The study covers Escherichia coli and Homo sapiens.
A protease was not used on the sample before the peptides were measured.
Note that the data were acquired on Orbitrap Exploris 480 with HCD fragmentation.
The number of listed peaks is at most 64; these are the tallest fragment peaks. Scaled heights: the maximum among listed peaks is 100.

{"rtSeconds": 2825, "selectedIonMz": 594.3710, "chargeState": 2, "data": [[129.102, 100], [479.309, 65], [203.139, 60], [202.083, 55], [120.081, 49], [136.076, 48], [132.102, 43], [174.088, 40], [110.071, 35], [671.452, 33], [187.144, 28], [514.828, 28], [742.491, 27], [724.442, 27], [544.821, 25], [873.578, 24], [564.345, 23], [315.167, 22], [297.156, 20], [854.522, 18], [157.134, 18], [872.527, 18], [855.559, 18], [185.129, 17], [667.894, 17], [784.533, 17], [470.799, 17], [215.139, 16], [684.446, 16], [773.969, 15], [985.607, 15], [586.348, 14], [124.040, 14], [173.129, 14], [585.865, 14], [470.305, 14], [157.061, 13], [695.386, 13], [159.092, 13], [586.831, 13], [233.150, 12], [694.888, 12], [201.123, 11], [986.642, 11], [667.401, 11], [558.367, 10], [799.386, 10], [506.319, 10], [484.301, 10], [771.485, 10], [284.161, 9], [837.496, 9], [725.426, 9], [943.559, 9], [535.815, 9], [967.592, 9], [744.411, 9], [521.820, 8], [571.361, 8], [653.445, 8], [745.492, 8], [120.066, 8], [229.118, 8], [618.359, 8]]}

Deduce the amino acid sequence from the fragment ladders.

Charge 2+ and m/z 594.3710 put the neutral mass of the precursor at 1186.727 Da.

y-ion series, C-terminus onward, starting at 19.018 (water plus a proton):
y1 132.102: +113.084 = L/I
y2 203.139: +71.037 = A
y(n) 745.492: +542.353 = a stretch that the mass alone does not identify
y(n) 873.578: +128.086 = K
Final y -> MH+: 314.16 = a gap that fits K + W, or Q + W (order open)

In the b series, reading runs from the N-terminus and begins at a proton (1.007):
b2 202.083: +201.076 = a gap that fits N + S (order open)
b3 315.167: +113.084 = L/I
b5 571.361: +256.194 = perhaps K + K
b6 684.446: +113.085 = L/I
b7 771.485: +87.039 = S
b8 872.527: +101.042 = T
b9 985.607: +113.080 = L/I
Gap between the last b ion and the whole peptide (MH+, less water): 184.12 = a gap that fits A + L/I (order open)

From b 571.361, y 745.492 and the neutral mass: 128.11 = K

Reading, N- to C-terminus: [201.076 Da]LKKLSTLAL (unresolved stretches are given as masses). Read L as L or I.

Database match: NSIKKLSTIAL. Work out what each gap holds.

Gap 201.076 -> NS (201.075)
The whole peptide comes to 1186.729 Da, against 1186.727 measured.

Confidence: 99%
Labelled peaks: y1+ at 132.102, a2+ at 174.088, y2-H2O+ at 185.129, b2+ at 202.083, y2+ at 203.139, b3-H2O+ at 297.156, b3+ at 315.167, b9-H2O++ at 484.301, b5+ at 571.361, p-NH3++ at 585.865, b6+ at 684.446, y7+ at 745.492, b7+ at 771.485, b8-H2O+ at 854.522, y8-H2O+ at 855.559, b8+ at 872.527, y8+ at 873.578, b9-H2O+ at 967.592, b9+ at 985.607